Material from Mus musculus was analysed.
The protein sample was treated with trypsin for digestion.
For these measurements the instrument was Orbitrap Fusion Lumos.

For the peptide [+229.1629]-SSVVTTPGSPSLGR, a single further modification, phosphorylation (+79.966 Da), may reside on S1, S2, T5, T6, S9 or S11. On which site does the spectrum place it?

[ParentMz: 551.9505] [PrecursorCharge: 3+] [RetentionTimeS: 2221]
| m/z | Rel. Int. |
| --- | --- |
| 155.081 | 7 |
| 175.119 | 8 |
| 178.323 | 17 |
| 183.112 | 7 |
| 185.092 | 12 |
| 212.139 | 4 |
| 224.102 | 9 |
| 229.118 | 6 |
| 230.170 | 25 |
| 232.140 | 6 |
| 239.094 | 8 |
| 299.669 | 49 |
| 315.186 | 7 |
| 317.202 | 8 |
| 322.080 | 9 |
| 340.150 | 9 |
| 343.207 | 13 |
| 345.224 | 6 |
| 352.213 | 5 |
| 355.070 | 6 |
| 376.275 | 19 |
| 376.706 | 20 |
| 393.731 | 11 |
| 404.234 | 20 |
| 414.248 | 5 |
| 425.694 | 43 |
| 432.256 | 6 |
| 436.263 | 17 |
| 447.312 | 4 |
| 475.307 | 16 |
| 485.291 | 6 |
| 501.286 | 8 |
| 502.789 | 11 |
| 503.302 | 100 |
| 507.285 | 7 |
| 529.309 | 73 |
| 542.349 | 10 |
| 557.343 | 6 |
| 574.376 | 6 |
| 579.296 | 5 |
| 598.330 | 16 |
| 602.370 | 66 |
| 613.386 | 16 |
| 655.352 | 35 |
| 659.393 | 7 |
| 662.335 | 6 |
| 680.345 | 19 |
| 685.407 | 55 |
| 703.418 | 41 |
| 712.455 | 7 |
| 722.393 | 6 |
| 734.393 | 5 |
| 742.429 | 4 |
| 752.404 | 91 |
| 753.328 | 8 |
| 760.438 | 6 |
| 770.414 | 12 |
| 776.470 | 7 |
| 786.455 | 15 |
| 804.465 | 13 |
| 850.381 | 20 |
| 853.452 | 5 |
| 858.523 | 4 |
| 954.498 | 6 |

S9 is the site: [+229.1629]-SSVVTTPGS[+79.9663]PSLGR. The evidence from y4 at 432.256 and y5 at 529.309 fits S9 and not S11. Take y8^2 at 425.694, b6 at 804.465 and y8 at 850.381: this evidence fits S9 and not T6. Supporting ion data: y8^2 at 425.694, b5 at 703.418 and y8 at 850.381. Fit: S9, not T5.

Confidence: secure
Peak assignments:
mz,ion
175.12,y1
232.14,y2
345.22,y3
432.26,y4
529.31,y5
753.33,y7
850.38,y8
425.69,y8^2
317.20,b1
404.23,b2
503.30,b3
602.37,b4
703.42,b5
804.47,b6
414.25,y4-18
598.33,y6-98
299.67,y6-98^2
655.35,y7-98
752.40,y8-98
376.71,y8-98^2
853.45,y9-98
954.50,y10-98
485.29,b3-18
685.41,b5-18
786.46,b6-18
475.31,a3
574.38,a4
776.47,a6
155.08,int PG
185.09,int PS
322.08,int PGS[+79.9663]
230.17,intact tag